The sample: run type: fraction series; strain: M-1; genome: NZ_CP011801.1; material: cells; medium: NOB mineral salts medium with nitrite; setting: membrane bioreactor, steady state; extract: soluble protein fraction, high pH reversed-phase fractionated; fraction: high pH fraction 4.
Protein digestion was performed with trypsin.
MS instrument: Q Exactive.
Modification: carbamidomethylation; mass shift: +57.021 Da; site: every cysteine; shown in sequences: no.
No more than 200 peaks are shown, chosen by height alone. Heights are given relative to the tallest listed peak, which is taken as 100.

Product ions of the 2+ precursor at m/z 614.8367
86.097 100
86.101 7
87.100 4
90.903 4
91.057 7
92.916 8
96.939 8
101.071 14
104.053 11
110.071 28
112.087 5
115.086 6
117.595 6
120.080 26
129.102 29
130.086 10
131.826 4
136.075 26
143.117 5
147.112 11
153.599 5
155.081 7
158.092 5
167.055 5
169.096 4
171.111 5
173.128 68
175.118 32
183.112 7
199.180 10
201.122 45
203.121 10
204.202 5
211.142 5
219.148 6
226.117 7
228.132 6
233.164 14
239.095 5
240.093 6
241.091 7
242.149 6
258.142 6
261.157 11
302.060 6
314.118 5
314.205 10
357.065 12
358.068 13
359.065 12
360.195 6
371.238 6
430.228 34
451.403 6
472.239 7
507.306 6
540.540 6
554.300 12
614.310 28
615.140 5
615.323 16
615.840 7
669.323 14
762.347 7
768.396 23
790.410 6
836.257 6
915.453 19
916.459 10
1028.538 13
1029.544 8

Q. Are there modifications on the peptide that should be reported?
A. None.

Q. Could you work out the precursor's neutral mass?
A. 1227.659 Da, i.e. (m/z − 1.00728) × 2.

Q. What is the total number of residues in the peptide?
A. 10 amino acid residues.

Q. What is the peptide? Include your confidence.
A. TVLFVDEIHR
Assignment confidence: very strong, 99%
Also possible: none

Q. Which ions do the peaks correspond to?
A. 86.097: L/I immonium, 87.100: L/I immonium 13C, 110.071: H immonium, 112.087: R-NH3 immonium, 120.080: F immonium, 158.092: y1-NH3, 173.128: a2, 175.118: y1, 183.112: b2-H2O, 201.122: b2, 233.164: int LF-CO, 261.157: int LF, 314.205: b3, 554.300: y4, 669.323: y5, 768.396: y6, 915.453: y7, 916.459: y7 13C, 1028.538: y8, 1029.544: y8 13C

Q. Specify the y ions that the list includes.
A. y1, y4, y5, y6, y7 and y8.

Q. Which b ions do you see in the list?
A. b2 and b3.

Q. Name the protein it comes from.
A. Replication-associated recombination protein A (NITMOv2_4058, A0A0K2GIL3), residues 118 to 127.

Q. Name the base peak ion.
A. The ion at m/z 86.097 is L/I immonium, corresponding to the immonium ion of leucine or isoleucine.